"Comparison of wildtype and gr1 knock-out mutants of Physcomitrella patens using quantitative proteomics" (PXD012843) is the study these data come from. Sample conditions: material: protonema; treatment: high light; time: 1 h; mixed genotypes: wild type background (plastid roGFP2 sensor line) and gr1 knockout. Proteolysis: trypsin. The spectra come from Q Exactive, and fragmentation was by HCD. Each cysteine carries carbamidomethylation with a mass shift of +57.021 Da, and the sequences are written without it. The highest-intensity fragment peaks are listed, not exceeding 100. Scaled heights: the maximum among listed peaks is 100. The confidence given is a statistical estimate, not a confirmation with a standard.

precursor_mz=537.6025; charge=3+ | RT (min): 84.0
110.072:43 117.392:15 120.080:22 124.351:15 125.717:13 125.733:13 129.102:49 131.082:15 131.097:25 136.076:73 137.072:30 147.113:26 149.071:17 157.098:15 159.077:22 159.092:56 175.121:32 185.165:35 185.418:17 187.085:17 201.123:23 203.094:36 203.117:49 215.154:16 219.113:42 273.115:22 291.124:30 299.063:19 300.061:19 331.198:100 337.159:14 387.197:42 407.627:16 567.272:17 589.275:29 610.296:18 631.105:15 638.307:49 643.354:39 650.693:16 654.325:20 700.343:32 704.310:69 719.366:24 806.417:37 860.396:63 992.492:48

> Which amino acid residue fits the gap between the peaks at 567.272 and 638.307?
A difference of 71.035 is observed; it matches alanine (A), residue mass 71.037.

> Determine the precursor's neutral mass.
First m/z − 1.00728, then × 3: 1609.786 Da.

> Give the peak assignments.
- 147.11: y1 +K
- 331.20: y3 +PS
- 589.28: y5 +EE
- 704.31: y6 +D
- 860.40: y8 +GV
- 337.16: b3 +QHA
- 567.27: b5 +VM
- 638.31: b6 +A
- 129.10: y1-18
- 157.10: y3-18(2+)
- 110.07: immonium H

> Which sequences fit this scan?
QHAVMAIGVDEEPSK, secure, 99%